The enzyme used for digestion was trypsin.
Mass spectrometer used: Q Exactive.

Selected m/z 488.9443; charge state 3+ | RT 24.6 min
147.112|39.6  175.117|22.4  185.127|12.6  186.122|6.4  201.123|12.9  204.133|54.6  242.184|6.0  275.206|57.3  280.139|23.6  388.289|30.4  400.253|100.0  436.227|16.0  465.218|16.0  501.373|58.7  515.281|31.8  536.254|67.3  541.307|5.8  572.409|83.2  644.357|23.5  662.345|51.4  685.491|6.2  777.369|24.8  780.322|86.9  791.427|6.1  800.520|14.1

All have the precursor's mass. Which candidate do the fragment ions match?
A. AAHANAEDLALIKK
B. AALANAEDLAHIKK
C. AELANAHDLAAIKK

The answer is A, AAHANAEDLALIKK. Matched b and y ions per candidate: 11 for A, 3 for B and 3 for C.

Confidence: high
Ion assignments: 147.112 (y1) | 185.127 (internal-LA) | 242.184 (internal-IK) | 275.206 (y2) | 280.139 (b3) | 388.289 (y3) | 465.218 (b5) | 501.373 (y4) | 536.254 (b6) | 572.409 (y5) | 685.491 (y6) | 780.322 (b8) | 800.520 (y7)